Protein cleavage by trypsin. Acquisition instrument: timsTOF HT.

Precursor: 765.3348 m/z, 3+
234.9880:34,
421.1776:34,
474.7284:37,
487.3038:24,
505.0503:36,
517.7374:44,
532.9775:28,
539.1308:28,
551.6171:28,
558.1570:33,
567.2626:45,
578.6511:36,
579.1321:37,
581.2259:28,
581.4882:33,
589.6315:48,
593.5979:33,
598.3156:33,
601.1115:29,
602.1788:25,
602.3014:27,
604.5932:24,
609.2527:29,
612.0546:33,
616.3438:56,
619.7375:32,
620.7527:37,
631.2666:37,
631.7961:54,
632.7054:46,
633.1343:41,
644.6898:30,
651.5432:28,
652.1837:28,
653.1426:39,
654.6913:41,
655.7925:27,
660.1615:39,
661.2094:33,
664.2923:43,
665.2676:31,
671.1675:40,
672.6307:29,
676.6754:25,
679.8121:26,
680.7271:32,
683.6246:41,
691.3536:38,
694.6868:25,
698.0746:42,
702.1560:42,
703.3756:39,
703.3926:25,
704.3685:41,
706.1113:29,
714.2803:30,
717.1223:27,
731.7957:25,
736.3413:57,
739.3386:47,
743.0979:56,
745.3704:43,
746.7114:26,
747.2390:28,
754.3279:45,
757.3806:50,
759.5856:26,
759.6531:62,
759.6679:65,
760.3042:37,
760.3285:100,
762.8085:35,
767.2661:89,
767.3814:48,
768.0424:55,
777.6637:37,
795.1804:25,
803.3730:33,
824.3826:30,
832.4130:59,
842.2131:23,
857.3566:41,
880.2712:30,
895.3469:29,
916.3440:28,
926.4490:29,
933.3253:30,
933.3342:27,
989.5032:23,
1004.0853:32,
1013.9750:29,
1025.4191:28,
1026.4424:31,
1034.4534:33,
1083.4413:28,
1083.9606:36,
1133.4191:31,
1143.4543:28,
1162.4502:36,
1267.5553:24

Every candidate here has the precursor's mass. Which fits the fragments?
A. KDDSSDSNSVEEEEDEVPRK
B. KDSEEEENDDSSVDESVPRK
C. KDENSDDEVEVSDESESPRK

Result: C, KDENSDDEVEVSDESESPRK.

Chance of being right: 99%
Fragment ions:
487.3038: y_4
616.3438: y_5
703.3756: y_6
832.4130: y_7
517.7374: y_9^2+
631.7961: y_11^2+
803.3730: y_14^2+
1083.4413: y_19^2+
933.3342: b_8
581.2259: b_10^2+
731.7957: b_13^2+
1143.4543: b_10-H2O
665.2676: b_12-H2O^2+
895.3469: b_16-H2O^2+
759.6531: precursor-NH3^3+